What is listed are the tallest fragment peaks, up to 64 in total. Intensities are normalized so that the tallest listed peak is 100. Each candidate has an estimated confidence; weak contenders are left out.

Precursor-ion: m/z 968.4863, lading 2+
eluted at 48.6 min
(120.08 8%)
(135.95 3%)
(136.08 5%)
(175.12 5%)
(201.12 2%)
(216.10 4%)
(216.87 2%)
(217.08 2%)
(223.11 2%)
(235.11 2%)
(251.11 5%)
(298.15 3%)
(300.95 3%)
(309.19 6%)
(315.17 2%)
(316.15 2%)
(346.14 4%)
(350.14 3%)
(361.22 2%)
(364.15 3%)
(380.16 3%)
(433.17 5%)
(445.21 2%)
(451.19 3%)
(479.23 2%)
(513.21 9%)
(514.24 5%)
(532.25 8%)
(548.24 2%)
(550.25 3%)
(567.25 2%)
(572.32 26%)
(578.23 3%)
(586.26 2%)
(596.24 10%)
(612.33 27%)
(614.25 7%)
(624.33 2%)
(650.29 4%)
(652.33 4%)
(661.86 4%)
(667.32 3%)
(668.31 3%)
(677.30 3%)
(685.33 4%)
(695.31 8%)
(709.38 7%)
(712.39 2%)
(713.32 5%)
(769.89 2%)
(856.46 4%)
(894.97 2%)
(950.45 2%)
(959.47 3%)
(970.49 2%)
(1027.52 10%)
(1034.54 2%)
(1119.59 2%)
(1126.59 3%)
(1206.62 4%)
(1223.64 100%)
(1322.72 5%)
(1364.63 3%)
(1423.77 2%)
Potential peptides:
1. YSFDTVPVGNFHPNSVR [99%]
Chemical formula: C88H126N24O26
Monoisotopic mass: 1934.9275 Da
Precursor mass error: +15.8 ppm
Intensity explained: 79%
Residues the ladder does not order: Y1-S2, P13-N14, S15-V16
What each peak is: 120.08 Imm-F, 136.08 Imm-Y, 175.12 y(1), 201.12 int TV, 217.08 int DT, 223.11 a(2), 235.11 int SF, 251.11 b(2), 298.15 int DTV-H2O, 316.15 int DTV, 350.14 int SFD, 361.22 y(3), 380.16 b(3)-H2O, 451.19 int SFDT, 513.21 b(4), 572.32 y(5), 586.26 a(5), 596.24 b(5)-H2O, 612.33 y(11)++, 614.25 b(5), 652.33 int PVGNFH, 661.86 y(12)++, 685.33 a(6), 695.31 b(6)-H2O, 709.38 y(6), 712.39 y(13)++, 713.32 b(6), 769.89 y(14)++, 856.46 y(7), 959.47 precursor-H2O++, 970.49 y(8), 1027.52 y(9), 1126.59 y(10), 1206.62 y(11)-NH3, 1223.64 y(11), 1322.72 y(12), 1364.63 b(12), 1423.77 y(13)

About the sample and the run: The sample: material: bacterial cells; medium: meat simulation medium; time: exponential growth phase. The peptides come from proteins digested with trypsin. For these measurements the instrument was Q Exactive HF-X and fragmentation was done by HCD.